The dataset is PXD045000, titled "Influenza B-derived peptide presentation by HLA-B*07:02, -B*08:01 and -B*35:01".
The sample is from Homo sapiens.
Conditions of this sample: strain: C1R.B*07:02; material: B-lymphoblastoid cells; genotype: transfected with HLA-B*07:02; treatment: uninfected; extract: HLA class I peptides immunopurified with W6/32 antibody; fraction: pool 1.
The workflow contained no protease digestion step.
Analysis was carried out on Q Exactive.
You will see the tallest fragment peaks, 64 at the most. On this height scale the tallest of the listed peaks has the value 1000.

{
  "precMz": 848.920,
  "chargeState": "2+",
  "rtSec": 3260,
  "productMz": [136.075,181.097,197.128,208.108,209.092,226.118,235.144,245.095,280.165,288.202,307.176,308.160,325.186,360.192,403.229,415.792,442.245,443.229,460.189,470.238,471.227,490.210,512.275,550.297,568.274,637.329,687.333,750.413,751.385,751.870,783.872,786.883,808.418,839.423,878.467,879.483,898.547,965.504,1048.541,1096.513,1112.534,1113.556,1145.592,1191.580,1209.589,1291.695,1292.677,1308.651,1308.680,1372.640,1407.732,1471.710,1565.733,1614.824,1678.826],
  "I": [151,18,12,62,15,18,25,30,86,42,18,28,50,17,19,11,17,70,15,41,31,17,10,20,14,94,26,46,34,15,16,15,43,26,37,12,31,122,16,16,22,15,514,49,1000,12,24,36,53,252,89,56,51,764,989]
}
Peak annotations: 1209.589 y10 | 1145.592 y10-CH4SO | 1372.640 y11 | 136.075 imm Y | 965.504 y8 | 637.329 y5 | 208.108 b2-H2O | 1471.710 y12 | 1565.733 b13 | 325.186 b3 | 1191.580 y10-H2O | 750.413 y6 | 288.202 y2 | 470.238 b4-H2O | 878.467 y7 | 1308.651 y11-CH4SO | 471.227 b4-NH3 | 245.095 int PM(+15.99) | 308.160 b3-NH3 | 1112.534 y9 | 550.297 y4 | 403.229 y3 | 226.118 b2 | 307.176 b3-H2O | 360.192 int PVY | 1048.541 y9-CH4SO | 209.092 b2-NH3 | 568.274 b5-NH3 | 197.128 int PV
Best hit: QPVYPM(+15.99)SQLSFDRI (prob. 0.99)
Modified residues: oxidation on M6
Intensity explained: 54%
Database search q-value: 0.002
Precursor neutral mass: 1695.825 Da
Order not fixed by the main ion series: Q1-P2